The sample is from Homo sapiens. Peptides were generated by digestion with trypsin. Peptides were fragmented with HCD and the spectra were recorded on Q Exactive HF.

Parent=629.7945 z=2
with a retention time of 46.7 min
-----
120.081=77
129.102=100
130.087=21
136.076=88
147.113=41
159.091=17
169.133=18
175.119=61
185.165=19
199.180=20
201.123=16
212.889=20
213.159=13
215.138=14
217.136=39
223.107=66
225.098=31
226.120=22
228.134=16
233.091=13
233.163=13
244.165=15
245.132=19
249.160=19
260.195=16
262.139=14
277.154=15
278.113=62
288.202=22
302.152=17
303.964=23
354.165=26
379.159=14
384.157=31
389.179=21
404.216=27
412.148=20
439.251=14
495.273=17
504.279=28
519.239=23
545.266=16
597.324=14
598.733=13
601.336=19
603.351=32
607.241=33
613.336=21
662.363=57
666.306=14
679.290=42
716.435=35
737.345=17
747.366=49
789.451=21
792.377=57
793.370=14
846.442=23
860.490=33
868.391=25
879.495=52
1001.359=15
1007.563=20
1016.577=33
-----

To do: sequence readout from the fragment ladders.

Precursor neutral mass is 1257.574 Da (m/z 629.7945, charge state 2+).

The y ions, taken from the C-terminus, build up from water plus a proton (19.018):
y1 147.113: +128.095 = K
y2 262.139: +115.026 = D
y4 404.216: +142.077 = tentatively A + A
y5 519.239: +115.023 = tentatively D
y6 666.306: +147.067 = F
y7 737.345: +71.039 = A
y8 868.391: +131.046 = M
Taking the last y ion from MH+ leaves 390.19 = a gap of unknown composition

Together the steps give <gap 390.19>MAF<gap 115.023><gap 142.077>DK, with each open stretch written as its mass.

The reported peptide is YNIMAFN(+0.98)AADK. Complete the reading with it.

390.19 Da is YNI, whose residues add up to 390.190.
115.023 Da is N(+0.98), whose residues add up to 115.027.
142.077 Da is AA, whose residues add up to 142.074.
Whole peptide: calculated 1257.570 Da, measured 1257.574.

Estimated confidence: 99%
Explained peaks:
120.081 → imm. F
129.102 → y_1-H2O
130.087 → y_1-NH3
136.076 → imm. Y
147.113 → y_1
262.139 → y_2
278.113 → b_2
404.216 → y_4
519.239 → y_5
666.306 → y_6
737.345 → y_7
868.391 → y_8